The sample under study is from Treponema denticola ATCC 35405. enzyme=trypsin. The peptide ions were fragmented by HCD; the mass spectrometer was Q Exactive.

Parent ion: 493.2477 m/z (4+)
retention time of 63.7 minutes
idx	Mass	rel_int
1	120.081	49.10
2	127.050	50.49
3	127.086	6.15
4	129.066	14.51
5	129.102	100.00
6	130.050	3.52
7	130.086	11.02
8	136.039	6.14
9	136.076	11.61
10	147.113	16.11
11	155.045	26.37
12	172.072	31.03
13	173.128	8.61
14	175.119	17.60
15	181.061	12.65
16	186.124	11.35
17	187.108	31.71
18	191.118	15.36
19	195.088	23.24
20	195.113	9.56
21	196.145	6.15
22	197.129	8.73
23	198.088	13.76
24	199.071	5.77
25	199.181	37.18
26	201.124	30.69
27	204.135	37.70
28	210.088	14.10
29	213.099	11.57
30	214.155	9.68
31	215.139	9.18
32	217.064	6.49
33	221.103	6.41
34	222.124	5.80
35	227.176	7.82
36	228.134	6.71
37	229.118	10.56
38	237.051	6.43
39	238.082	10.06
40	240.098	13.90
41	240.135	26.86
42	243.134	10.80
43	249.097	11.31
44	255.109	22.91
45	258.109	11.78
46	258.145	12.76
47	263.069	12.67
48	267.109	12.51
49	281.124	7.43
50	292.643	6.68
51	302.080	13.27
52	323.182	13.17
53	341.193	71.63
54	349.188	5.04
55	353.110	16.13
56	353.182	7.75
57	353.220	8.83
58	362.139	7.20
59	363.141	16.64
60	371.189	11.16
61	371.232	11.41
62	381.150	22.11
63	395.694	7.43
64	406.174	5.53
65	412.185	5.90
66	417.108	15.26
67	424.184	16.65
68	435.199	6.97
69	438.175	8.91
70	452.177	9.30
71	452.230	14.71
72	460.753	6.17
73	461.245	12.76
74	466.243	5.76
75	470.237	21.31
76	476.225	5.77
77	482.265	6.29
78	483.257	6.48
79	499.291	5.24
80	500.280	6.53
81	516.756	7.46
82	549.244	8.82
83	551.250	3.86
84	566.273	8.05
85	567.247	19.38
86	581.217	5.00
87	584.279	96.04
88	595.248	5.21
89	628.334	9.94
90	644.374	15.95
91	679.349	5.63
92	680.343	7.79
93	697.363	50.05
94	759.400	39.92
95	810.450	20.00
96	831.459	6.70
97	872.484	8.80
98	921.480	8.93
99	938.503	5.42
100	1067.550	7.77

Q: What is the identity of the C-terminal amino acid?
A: K (lysine).

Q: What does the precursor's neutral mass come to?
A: Neutral mass = 4 × (m/z − 1.00728) = 1968.962 Da.

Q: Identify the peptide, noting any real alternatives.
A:
- GNM[Oxidation]DVEKLEQLINEHGK (99%)

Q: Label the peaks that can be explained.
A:
ion	m/z
y(1)-18	129.102
y(1)-17	130.086
y(1)	147.113
b(2)-17	155.045
b(2)	172.072
y(2)-18	186.124
y(2)-17	187.108
y(2)	204.135
b(3)-64	255.109
y(5)^2	292.643
b(3)-17	302.080
y(3)-18	323.182
y(3)	341.193
y(6)^2	349.188
internal-EKL-18	353.220
internal-M[Oxidation]DV	362.139
internal-NEH-18	363.141
internal-EKL	371.232
internal-NEH	381.150
b(4)-17	417.108
internal-NEHG	438.175
y(4)-18	452.230
y(8)-18^2	460.753
y(8)-17^2	461.245
y(4)	470.237
internal-KLEQ	499.291
y(5)-18	566.273
y(5)-17	567.247
y(5)	584.279
y(6)-18	679.349
y(6)-17	680.343
y(6)	697.363
y(7)	810.450
y(8)-17	921.480
y(8)	938.503
y(9)	1067.550